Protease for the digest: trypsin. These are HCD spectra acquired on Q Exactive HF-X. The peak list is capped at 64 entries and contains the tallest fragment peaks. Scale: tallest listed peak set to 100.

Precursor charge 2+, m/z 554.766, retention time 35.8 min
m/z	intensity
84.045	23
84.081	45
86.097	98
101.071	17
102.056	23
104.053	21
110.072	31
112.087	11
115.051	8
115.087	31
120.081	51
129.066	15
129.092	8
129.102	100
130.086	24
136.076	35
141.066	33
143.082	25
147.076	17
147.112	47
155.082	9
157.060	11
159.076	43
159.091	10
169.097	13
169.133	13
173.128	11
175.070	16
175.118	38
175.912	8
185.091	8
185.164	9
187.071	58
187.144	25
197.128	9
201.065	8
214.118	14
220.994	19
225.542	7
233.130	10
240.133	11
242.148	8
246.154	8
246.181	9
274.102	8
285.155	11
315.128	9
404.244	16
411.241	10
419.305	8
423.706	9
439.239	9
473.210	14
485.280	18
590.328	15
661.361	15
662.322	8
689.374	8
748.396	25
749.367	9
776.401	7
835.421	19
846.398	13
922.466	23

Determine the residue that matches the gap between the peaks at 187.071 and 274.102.
The match is serine (S): gap 87.031, residue mass 87.032.

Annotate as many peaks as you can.
84.081 -> imm(K-NH3); 129.102 -> y1-H2O; 130.086 -> y1-NH3; 147.112 -> y1; 159.076 -> a2; 159.091 -> imm(W); 187.071 -> b2; 246.181 -> y2; 274.102 -> b3; 404.244 -> y4; 590.328 -> y5; 661.361 -> y6; 748.396 -> y7; 835.421 -> y8; 922.466 -> y9

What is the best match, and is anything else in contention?
1) ADSSSAWSAVK (0.99)

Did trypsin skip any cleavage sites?
Zero missed sites.

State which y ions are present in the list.
y1, y2, y4, y5, y6, y7, y8 and y9.

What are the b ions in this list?
b2 and b3.

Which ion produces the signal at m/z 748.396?
Peak at m/z 748.396, assigned y7: the last 7 residues (SAWSAVK), charge 1+.